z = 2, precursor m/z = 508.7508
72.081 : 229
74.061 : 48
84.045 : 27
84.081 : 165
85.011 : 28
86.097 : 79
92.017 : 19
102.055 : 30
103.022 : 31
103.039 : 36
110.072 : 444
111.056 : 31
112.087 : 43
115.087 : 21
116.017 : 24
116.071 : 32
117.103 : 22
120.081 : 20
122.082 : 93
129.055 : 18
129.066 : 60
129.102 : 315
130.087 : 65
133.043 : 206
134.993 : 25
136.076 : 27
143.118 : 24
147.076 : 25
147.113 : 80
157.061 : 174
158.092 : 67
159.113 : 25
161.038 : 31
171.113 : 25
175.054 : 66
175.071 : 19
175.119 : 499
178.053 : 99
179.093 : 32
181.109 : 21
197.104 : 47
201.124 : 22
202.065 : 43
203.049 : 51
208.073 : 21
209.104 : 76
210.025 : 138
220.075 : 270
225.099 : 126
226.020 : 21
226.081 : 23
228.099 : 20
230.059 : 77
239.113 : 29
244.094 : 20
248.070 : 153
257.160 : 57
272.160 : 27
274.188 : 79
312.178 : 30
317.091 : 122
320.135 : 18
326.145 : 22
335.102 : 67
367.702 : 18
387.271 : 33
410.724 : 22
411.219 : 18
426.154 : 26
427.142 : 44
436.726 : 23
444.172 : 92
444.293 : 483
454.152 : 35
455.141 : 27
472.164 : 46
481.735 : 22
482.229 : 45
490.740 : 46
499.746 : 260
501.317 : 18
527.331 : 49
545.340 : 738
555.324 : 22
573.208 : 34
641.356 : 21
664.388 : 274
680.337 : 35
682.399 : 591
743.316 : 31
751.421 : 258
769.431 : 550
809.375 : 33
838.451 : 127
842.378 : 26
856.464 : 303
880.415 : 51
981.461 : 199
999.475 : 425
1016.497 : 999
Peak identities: 72.081 is immonium V, 74.061 is immonium T, 86.097 is immonium L/I, 110.072 is immonium H, 112.087 is immonium R-NH3, 133.043 is a1+, 143.118 is int GL-CO, 147.076 is int SS-CO, 157.061 is int SS-H2O, 158.092 is y1-NH3+, 171.113 is int GL, 175.071 is int SS, 175.119 is y1+, 197.104 is int SH-CO, 220.075 is a2+, 225.099 is int SH, 230.059 is b2-H2O+, 239.113 is int HT, 248.070 is b2+, 257.160 is y2-NH3+, 272.160 is int TGL, 274.188 is y2+, 317.091 is b3-H2O+, 326.145 is int SHT, 335.102 is b3+, 387.271 is y3+, 444.293 is y4+, 454.152 is b4-H2O+, 472.164 is b4+, 499.746 is prec-H2O++, 527.331 is y5-H2O+, 545.340 is y5+, 573.208 is b5+, 664.388 is y6-H2O+, 682.399 is y6+, 743.316 is b7+, 751.421 is y7-H2O+, 769.431 is y7+, 838.451 is y8-H2O+, 842.378 is b8+, 856.464 is y8+, 1016.497 is prec+
Possible identities:
1. C[Carbamidomethyl]SSHTGLVR - very strong
Modifications: carbamidomethylation on C1
Calculated mass: 1015.4869 Da
Intensity explained: 71%
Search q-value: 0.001
Protein: Small ribosomal subunit protein uS14B (RPS29B, P41058)
Location: 24-32
Species: Saccharomyces cerevisiae
Cleavage: one end was not made by the enzyme

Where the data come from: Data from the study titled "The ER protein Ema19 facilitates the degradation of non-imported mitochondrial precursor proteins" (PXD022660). Species in the dataset: Chlamydomonas reinhardtii and Saccharomyces cerevisiae. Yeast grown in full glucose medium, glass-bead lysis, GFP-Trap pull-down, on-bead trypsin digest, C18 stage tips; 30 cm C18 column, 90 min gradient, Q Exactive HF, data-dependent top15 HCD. Proteins were subjected to digestion with trypsin. The experiment used Q Exactive HF as its mass spectrometer. Fragments with a clear isotope pattern were recalculated as singly charged ions.